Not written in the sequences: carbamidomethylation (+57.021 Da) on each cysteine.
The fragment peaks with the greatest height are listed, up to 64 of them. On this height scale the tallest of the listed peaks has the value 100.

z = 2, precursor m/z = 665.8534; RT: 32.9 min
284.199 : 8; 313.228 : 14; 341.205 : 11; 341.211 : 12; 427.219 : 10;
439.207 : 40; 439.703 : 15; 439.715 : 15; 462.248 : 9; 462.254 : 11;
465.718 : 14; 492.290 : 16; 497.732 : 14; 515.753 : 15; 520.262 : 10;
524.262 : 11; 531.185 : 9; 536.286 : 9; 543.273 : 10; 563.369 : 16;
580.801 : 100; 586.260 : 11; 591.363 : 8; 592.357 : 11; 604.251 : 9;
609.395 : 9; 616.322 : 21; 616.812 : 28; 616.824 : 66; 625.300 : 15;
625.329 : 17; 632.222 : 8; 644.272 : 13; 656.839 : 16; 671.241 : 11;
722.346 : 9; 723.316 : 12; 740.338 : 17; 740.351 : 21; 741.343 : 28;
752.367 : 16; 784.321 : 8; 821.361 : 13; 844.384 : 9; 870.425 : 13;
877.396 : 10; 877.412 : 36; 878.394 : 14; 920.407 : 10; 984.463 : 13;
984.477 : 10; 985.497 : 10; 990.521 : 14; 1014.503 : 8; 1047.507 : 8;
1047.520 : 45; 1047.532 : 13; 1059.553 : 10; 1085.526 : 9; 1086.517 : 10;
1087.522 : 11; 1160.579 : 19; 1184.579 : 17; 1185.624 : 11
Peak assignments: 462.254 [y(4)] | 625.329 [y(5) +Y] | 740.351 [y(6) +D] | 877.412 [y(7) +H] | 439.207 [y(7)++] | 1047.507 [y(9) +GI] | 524.262 [y(9)++] | 1160.579 [y(10) +I] | 580.801 [y(10)++] | 616.322 [y(11)++ +A] | 284.199 [b(3) +VAI] | 591.363 [b(6) +GIH] | 984.477 [b(9) +DYD] | 1085.526 [b(10) +T] | 543.273 [b(10)++] | 1184.579 [b(11) +V] | 722.346 [y(6)-H2O] | 723.316 [y(6)-NH3] | 515.753 [y(9)-NH3++] | 563.369 [a(6)] | 656.839 [p-H2O++] | 531.185 [int(HDYD)]
Suggested sequence: VAIGIHDYDTVK
Certainty: 0.99
PTMs: none; Calculated mass: 1329.6929 Da; Precursor error: -0.5 ppm; Bond coverage: 10 of 11; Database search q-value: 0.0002; Species: Candidatus Lokiarchaeum; Order not fixed by the main ion series: G4-I5

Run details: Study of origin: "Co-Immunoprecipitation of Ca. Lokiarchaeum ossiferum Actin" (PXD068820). The biological source of the sample is Candidatus Lokiarchaeum ossiferum. Sample details: material: formaldehyde-crosslinked cell lysate; treatment: anti-Lokiactin antibody pull-down; extract: immunoprecipitation, on-bead digest. The protein sample was treated with trypsin for digestion. What were the spectra measured on? timsTOF HT.